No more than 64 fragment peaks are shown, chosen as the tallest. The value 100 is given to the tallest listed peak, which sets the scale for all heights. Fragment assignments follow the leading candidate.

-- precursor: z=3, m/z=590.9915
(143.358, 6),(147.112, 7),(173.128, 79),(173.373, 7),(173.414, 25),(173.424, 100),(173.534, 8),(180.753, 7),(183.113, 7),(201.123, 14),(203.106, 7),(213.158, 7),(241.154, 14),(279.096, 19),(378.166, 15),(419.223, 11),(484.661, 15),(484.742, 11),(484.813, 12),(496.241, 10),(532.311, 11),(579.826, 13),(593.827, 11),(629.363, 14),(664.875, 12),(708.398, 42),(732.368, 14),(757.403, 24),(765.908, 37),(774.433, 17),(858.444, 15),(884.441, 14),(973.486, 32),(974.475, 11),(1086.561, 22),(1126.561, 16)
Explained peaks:
y1 147.11
a2 213.16
b2 241.15
y4 419.22
b5-H2O 496.24
y5 532.31
y10²⁺ 579.83
y11²⁺ 629.36
y12²⁺ 664.88
y13²⁺ 708.40
y7-NH3 757.40
y14²⁺ 765.91
y7 774.43
b8 884.44
b10 1126.56
Putative IDs:
#1 (fo)-VLDSAVRDLEIISGQK (confidence 75%)
#2 another sequence or form (confidence 25%)

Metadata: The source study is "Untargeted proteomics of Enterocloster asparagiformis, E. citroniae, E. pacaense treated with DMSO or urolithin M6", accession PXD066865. Experimental condition: material: cell lysate; treatment: vehicle (DMSO); time: 4 h. Protein cleavage by trypsin. Mass spectrometer: Orbitrap Fusion.